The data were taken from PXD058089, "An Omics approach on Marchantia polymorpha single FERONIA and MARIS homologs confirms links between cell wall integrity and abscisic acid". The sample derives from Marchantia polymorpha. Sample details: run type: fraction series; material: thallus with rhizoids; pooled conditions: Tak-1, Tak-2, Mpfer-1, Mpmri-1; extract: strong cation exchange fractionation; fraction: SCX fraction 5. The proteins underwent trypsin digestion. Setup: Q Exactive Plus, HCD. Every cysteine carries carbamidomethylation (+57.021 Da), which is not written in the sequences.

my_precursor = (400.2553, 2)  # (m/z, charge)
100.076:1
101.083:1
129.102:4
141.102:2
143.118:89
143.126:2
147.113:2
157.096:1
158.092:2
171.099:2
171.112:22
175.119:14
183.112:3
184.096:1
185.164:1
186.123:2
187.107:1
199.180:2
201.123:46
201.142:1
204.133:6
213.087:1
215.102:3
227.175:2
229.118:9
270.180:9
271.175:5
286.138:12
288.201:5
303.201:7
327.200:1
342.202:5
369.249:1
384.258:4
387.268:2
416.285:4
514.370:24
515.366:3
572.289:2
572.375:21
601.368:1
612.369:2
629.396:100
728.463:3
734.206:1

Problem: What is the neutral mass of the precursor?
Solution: (m/z − 1.00728) × 2 = 798.496 Da.

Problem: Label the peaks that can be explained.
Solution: 175.119 -> y1 +R, 288.201 -> y2 +L, 514.370 -> y4 +IL, 629.396 -> y5 +D, 728.463 -> y6 +V, 171.112 -> b2 +AV, 286.138 -> b3 +D, 158.092 -> y1-NH3, 271.175 -> y2-NH3, 384.258 -> y3-NH3, 612.369 -> y5-NH3, 143.118 -> a2, 187.107 -> int. VD-CO, 199.180 -> int. IL-CO, 201.123 -> int. DI-CO, 215.102 -> int. VD, 227.175 -> int. IL, 229.118 -> int. DI, 342.202 -> int. DIL

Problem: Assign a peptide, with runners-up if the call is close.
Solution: AVDILLR - 0.95

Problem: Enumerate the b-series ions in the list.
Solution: b2 and b3.

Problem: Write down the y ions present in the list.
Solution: y1, y2, y4, y5 and y6.

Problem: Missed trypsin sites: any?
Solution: None.

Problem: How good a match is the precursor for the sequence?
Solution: Theory gives m/z 400.2554; the error is then -0.4 ppm.